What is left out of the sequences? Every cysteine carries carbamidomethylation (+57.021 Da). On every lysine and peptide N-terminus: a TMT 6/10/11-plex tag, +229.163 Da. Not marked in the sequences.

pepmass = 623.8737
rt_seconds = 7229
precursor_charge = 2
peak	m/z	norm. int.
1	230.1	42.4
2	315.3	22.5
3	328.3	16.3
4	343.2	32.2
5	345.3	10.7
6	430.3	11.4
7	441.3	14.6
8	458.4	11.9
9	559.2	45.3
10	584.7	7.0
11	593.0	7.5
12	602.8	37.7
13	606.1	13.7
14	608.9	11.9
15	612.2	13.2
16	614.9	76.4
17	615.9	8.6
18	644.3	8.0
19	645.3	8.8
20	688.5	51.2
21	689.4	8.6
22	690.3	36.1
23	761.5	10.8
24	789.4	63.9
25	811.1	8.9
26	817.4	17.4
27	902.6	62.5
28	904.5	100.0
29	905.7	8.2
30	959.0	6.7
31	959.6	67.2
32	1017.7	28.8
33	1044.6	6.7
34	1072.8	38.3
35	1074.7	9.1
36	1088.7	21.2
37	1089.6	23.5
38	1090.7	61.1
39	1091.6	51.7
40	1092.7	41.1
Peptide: LSEMVLGLR 99%
Modifications: only the fixed ones; Calculated monoisotopic mass: 1245.7318 Da; Mass error: +0.9 ppm; Explained intensity: 61%; Bonds covered: 7 of 8; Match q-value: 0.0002; From protein: Enolase superfamily member (PAPYR_2674, A0ABQ8UQX0); Location: 12-20; Taxon: Paratrimastix pyriformis; Neutral mass: 1245.733 Da; Order not shown by the fragments: L8-R9
Fragment annotation: 345.3 y3, 458.4 y4, 230.1 y4^2, 688.5 y6, 817.4 y7, 904.5 y8, 343.2 b1, 430.3 b2, 559.2 b3, 690.3 b4, 789.4 b5, 902.6 b6, 959.6 b7, 441.3 y4-NH3, 315.3 a1, 1044.6 a8, 614.9 p-H2O^2, 689.4 y6 iso1

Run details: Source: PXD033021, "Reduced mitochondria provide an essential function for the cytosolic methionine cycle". The biological source of the sample is Paratrimastix pyriformis. Recorded for this sample: material: cells; tmt channels: differential centrifugation subcellular fractions (LOPIT). The peptides come from proteins digested with trypsin. Spectra from Orbitrap Fusion, fragmentation method CID. Expect fragment mass errors of up to 0.5 m/z.